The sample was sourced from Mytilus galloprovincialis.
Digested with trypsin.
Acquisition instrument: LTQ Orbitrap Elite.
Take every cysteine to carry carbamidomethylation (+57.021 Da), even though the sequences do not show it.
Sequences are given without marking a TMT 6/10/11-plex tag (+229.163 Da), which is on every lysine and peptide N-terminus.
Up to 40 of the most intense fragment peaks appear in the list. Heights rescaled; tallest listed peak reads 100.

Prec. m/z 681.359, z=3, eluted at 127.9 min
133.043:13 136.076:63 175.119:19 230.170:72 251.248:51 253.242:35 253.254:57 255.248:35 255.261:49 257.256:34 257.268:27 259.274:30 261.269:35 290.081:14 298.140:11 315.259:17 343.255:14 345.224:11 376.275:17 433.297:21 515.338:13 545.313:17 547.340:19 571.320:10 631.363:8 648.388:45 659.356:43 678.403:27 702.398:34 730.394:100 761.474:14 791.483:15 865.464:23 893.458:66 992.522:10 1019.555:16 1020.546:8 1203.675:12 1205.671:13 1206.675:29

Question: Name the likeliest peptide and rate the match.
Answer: LSDGGAYVCEITNGK
Conf.: very strong

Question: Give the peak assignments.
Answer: 730.39 [b6]; 230.17 [cleaved tag]; 893.46 [b7]; 136.08 [imm Y]; 648.39 [y4]; 659.36 [b5]; 702.40 [a6]; 865.46 [a7]; 433.30 [y2]; 547.34 [y3]; 545.31 [b3]; 376.28 [y1]; 315.26 [a1]; 343.26 [b1]; 761.47 [y5]; 133.04 [imm C(cam)]; 992.52 [b8]; 631.36 [y4-NH3]
Probably co-isolated: ITAYIPEAVR, 2+, precursor 681.40. Ions: 175.12 [y1]; 345.22 [y3]; 515.34 [b3]; 571.32 [y5]; 678.40 [b4]; 791.48 [b5]; 1019.56 [y9]